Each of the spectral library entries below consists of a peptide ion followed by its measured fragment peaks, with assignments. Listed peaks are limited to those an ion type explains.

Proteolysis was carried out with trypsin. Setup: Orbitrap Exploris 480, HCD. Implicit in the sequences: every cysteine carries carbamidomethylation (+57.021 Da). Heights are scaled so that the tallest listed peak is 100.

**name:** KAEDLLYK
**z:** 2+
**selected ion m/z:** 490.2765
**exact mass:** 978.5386
Product m/z	relative abundance	label
129.102	18	y1-H2O+
130.086	7	y1-NH3+
136.076	16	Imm-Y
147.113	12	y1+
183.113	22	b2-NH3+
200.139	100	b2+
310.177	8	y2+
358.161	3	int EDL
426.199	2	b4-H2O+
481.768	4	parent-NH3++
780.422	3	y6+
851.453	8	y7+
Chance of being right: 90%